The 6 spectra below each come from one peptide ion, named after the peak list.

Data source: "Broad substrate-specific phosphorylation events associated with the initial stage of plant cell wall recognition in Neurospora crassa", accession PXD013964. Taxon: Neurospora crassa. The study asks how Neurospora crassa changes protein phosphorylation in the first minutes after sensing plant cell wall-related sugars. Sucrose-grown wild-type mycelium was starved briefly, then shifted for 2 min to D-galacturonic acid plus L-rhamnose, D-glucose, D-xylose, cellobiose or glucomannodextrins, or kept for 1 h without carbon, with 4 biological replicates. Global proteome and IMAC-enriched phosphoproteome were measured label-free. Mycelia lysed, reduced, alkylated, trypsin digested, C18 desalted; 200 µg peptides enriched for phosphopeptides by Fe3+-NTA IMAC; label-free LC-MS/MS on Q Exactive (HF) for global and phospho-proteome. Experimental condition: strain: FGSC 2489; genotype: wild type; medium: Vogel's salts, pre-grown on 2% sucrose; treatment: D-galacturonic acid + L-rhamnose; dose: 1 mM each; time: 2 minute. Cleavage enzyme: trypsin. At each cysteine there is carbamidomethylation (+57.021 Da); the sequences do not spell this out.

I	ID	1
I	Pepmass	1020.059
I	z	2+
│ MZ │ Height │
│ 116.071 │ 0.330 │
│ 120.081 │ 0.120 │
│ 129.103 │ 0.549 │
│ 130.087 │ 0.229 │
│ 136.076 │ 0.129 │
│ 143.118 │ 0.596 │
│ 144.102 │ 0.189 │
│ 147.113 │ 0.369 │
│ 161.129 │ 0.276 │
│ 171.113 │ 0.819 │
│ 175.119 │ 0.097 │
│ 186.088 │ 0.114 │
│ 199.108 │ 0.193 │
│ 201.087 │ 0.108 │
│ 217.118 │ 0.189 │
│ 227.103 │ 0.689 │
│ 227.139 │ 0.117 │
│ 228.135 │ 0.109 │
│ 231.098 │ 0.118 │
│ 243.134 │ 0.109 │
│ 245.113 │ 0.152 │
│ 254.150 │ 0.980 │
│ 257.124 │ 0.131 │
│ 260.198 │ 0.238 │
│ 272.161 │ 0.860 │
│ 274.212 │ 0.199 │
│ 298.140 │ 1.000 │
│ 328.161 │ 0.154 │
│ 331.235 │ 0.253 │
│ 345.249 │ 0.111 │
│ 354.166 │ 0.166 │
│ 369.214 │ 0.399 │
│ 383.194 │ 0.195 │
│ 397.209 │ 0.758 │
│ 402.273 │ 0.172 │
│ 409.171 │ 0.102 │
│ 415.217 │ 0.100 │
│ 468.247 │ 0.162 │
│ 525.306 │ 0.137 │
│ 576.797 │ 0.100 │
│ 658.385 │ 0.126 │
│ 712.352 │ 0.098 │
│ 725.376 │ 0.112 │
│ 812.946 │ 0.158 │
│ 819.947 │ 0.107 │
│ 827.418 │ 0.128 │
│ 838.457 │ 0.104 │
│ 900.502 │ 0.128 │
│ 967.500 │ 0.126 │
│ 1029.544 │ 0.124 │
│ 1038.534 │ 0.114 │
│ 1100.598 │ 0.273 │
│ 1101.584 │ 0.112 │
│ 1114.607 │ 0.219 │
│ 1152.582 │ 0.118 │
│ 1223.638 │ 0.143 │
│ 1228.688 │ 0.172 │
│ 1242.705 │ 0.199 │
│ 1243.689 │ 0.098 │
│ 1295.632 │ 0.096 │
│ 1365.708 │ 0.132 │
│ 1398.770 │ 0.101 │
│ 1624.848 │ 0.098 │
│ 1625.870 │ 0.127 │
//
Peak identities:
y1 +K 147.113
y2 +I 260.198
y3 +A 331.235
y4 +A 402.273
y7 +ANA 658.385
y9 +LE 900.502
y10 +E 1029.544
y11 +A 1100.598
y12 +K 1228.688
y14 +AV 1398.770
y16^2 +PE 812.946
b2 +AV 171.113
b3 +T 272.161
b4 +E(+14.02) 415.217
b7 +PEA 712.352
y1-H2O 129.103
y1-NH3 130.087
b3-H2O 254.150
b4-H2O 397.209
a2 143.118
int. AN 186.088
int. PE-CO 199.108
int. EA 201.087
int. TE(+14.02)-CO 217.118
int. PE 227.103
int. EL 243.134
int. TE(+14.02) 245.113
int. ANA 257.124
int. PEA 298.140
int. ANAA 328.161
int. PEAVK 525.306
Match: AVTE(+14.02)PEAVKAELEANAAAIK (90%)
Calculated mass: 2038.0946 Da
Explained intensity: 67%
Cleavages seen: 14 of 19
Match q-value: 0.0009
Precursor neutral mass: 2038.103 Da

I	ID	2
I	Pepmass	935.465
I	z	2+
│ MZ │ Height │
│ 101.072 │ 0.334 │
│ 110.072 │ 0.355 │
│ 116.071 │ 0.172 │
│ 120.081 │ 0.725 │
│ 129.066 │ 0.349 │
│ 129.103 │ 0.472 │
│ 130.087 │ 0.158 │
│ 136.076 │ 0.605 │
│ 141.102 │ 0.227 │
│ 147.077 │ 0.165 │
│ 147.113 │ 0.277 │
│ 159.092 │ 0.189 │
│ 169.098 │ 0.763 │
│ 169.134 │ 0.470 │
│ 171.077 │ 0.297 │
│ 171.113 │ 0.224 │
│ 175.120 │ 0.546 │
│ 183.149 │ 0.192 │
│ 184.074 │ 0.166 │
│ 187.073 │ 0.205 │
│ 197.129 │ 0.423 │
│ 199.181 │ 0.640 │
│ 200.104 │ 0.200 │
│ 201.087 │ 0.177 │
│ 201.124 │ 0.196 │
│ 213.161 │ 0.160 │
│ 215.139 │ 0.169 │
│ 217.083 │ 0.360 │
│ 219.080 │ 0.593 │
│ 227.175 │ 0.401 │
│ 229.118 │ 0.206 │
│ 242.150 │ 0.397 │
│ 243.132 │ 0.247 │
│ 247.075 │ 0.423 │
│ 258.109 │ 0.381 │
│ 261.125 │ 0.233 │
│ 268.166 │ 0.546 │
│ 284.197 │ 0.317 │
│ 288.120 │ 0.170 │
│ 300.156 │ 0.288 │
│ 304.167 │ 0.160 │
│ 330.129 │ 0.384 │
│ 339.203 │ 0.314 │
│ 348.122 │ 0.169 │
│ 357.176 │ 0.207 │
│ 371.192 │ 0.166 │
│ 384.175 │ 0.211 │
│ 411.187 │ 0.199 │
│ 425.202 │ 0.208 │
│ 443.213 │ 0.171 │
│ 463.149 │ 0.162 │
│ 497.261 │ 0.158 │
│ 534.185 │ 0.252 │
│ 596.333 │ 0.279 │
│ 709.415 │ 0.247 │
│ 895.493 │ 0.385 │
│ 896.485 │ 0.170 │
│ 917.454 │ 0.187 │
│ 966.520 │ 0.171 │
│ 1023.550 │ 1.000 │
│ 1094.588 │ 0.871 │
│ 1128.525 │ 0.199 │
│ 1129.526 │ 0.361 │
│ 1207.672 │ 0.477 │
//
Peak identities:
y1 +R 175.120
y5 596.333
y6 +L 709.415
y7 +W 895.493
y8 +A 966.520
y9 +G 1023.550
y10 +A 1094.588
y11 +L 1207.672
b2 +DM 247.075
b3 +T 348.122
b4 +D 463.149
b5 +A 534.185
a2 219.080
int. AGA 200.104
int. LAG 242.150
int. TDA 288.120
imm(Q) 101.072
imm(H) 110.072
imm(W) 159.092
Match: DMTDAQLAGAWLNGHIR isolated at M+1 (99%)
Calculated mass: 1867.8999 Da
Explained intensity: 35%
Cleavages seen: 12 of 16
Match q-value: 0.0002
Precursor neutral mass: 1868.915 Da (M+1 peak)

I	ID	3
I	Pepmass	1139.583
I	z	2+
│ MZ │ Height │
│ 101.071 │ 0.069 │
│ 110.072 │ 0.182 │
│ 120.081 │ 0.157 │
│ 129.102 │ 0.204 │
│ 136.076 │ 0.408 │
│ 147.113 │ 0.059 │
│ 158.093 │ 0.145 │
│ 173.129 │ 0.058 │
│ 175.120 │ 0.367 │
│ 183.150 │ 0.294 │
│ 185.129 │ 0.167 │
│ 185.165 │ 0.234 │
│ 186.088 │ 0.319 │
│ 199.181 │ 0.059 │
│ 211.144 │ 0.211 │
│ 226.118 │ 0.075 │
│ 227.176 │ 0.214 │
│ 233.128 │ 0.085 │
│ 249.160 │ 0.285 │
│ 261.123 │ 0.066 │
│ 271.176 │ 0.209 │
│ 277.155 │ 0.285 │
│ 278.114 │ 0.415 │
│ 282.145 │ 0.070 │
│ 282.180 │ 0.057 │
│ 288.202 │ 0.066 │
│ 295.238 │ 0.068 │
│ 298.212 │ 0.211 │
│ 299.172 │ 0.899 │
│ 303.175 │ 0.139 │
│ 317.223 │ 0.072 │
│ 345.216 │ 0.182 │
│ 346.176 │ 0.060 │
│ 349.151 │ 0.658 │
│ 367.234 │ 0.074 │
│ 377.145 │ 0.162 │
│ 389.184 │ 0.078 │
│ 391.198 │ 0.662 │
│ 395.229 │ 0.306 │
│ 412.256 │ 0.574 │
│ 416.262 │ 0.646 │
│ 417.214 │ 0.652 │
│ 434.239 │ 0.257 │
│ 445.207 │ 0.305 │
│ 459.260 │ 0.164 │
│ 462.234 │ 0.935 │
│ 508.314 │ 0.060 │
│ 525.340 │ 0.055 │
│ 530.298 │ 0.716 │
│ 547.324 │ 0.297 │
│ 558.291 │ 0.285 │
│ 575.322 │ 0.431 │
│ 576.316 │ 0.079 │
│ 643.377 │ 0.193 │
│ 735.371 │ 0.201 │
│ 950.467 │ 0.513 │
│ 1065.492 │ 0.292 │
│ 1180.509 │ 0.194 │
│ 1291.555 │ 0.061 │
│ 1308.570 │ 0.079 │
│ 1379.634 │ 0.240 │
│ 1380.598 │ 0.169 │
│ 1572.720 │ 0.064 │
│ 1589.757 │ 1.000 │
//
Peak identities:
y1 +R 175.120
y2 +Q 303.175
y3 +I 416.262
y6 +GFD 735.371
y8 +SQ 950.467
y9 +D 1065.492
y10 +D 1180.509
y11 +Q 1308.570
y12 +A 1379.634
y14 +PI 1589.757
b2 +LY 277.155
b3 +N 391.198
b4 +A 462.234
b5 +L 575.322
y1-NH3 158.093
y11-NH3 1291.555
y14-NH3 1572.720
b4-NH3 445.207
b5-NH3 558.291
a2 249.160
a4 434.239
a5 547.324
int. LP-CO 183.150
int. AL 185.129
int. NA 186.088
int. LL-CO 199.181
int. LP 211.144
int. LL 227.176
int. YN 278.114
int. PIA 282.180
int. ALL 298.212
int. NAL 299.172
int. YNA 349.151
int. NALL 412.256
imm(Q) 101.071
imm(F) 120.081
imm(Y) 136.076
Match: LYNALLPIAQDDSQGFDIQR isolated at M+1 (99%)
Calculated mass: 2276.1437 Da
Explained intensity: 74%
Cleavages seen: 14 of 19
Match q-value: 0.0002
Precursor neutral mass: 2277.151 Da (M+1 peak)

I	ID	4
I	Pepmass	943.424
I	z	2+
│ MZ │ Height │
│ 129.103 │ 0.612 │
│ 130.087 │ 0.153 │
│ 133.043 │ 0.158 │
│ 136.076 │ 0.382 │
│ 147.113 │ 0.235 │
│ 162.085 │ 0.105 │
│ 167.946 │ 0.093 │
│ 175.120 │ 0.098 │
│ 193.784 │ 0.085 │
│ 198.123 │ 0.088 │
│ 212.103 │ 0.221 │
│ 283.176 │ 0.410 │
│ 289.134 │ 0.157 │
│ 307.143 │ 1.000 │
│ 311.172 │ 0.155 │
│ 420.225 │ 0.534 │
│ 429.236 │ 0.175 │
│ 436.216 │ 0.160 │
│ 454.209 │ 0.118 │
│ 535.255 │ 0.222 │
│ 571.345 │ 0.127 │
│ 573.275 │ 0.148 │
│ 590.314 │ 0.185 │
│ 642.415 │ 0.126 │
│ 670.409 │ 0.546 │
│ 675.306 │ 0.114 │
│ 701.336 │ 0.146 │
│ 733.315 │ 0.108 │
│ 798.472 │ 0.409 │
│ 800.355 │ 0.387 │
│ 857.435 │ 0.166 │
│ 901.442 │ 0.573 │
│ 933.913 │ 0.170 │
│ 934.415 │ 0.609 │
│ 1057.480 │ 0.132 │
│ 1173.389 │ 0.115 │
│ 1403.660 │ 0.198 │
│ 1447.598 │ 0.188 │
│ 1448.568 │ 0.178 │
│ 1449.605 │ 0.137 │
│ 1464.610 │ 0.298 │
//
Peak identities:
y1 +K 147.113
y2 +C 307.143
y3 +L 420.225
y4 +D 535.255
b6 800.355
b8 +KE 1057.480
b10^2 +YE 675.306
b11 +D 1464.610
y1-H2O 129.103
y1-NH3 130.087
y2-H2O 289.134
b11-NH3 1447.598
prec-NH3^2 933.913
imm(C(cam)) 133.043
imm(Y) 136.076
prec-NH3^2 iso1 934.415
Match: QREQEEKEYEDLCK isolated at M+2 (90%)
Calculated mass: 1882.8367 Da
Explained intensity: 52%
Cleavages seen: 6 of 13
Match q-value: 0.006
Precursor neutral mass: 1884.833 Da (M+2 peak)

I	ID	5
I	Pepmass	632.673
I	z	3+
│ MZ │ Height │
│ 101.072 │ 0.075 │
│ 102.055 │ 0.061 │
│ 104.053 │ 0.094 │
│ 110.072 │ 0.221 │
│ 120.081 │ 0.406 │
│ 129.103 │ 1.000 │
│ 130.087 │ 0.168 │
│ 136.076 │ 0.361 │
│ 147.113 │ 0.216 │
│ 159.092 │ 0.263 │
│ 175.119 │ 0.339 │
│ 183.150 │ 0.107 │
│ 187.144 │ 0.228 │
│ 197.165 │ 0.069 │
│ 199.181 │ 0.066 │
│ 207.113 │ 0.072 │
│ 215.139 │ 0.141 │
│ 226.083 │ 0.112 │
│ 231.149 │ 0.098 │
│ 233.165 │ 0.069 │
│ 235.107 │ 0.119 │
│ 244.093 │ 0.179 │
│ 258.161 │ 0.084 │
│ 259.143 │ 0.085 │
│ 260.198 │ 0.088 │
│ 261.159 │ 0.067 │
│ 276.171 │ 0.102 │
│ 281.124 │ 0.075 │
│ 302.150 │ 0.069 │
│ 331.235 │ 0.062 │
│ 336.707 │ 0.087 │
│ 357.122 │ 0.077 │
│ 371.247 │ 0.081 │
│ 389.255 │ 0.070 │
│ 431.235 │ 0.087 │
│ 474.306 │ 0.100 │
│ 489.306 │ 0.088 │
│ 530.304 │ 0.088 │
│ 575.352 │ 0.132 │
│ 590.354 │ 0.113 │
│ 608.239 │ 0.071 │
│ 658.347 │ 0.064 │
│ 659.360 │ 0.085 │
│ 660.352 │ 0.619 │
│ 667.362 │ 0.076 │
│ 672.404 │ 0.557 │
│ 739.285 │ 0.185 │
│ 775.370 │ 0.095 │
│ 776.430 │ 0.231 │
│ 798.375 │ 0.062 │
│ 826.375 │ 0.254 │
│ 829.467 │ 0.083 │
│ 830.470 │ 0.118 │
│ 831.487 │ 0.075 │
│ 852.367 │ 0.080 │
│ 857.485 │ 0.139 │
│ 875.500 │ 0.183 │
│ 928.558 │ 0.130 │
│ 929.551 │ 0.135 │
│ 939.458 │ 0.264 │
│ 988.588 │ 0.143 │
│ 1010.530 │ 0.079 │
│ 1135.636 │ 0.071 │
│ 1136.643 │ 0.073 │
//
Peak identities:
y1 +R 175.119
y4 +SLV 474.306
y5 +T 575.352
y6 +P 672.404
y6^2 336.707
y8 +GQ 857.485
b6 826.375
b7 +L 939.458
a6 798.375
imm(Q) 101.072
imm(E) 102.055
imm(F) 120.081
imm(Y) 136.076
Match: YTFREELVGQPTSLVR isolated at M+1 (90%)
Calculated mass: 1893.9949 Da
Explained intensity: 29%
Cleavages seen: 7 of 15
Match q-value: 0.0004
Precursor neutral mass: 1894.997 Da (M+1 peak)

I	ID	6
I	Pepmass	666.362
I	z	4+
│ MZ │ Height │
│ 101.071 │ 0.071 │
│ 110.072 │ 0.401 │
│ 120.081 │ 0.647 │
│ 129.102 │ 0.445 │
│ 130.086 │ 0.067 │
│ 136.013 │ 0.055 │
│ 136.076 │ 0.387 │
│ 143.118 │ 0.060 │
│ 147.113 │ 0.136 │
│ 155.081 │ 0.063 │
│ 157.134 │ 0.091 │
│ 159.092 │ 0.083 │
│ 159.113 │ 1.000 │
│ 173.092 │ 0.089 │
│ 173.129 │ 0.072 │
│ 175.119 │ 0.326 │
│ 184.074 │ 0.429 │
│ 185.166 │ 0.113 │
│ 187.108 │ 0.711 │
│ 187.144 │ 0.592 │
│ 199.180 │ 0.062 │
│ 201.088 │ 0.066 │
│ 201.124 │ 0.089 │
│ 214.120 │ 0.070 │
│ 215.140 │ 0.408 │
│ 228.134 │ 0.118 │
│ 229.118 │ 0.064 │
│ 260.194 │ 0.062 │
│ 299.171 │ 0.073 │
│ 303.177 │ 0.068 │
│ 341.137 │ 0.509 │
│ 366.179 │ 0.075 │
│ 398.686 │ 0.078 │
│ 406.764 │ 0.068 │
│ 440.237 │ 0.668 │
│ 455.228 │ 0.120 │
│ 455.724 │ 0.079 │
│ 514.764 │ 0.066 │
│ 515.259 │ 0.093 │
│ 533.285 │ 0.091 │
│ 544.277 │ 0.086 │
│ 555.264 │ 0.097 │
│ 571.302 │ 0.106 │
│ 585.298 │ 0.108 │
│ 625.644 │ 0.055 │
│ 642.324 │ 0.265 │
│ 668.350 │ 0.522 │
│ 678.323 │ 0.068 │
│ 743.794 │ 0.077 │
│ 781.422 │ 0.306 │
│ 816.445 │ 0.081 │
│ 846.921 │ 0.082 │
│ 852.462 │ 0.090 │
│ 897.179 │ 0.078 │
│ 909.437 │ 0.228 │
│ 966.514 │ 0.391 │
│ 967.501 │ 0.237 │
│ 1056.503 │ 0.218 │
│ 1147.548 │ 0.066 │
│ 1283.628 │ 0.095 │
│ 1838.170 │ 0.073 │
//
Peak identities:
y1 +R 175.119
y2 +Q 303.177
y3 +H 440.237
y4 +D 555.264
y5 +L 668.350
y7 +AI 852.462
y8 +N 966.514
b2 +SV 187.108
a2 159.113
int. PG 155.081
int. DI-CO 201.124
int. LN 228.134
int. DI 229.118
int. INA 299.171
int. IHD 366.179
int. PGEFI 544.277
imm(Q) 101.071
imm(H) 110.072
imm(F) 120.081
Match: SVIPGEFIHDIFLNINAILDHQR isolated at M+1 (85%)
Calculated mass: 2660.4075 Da
Explained intensity: 46%
Cleavages seen: 8 of 22
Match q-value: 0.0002
Precursor neutral mass: 2661.419 Da (M+1 peak)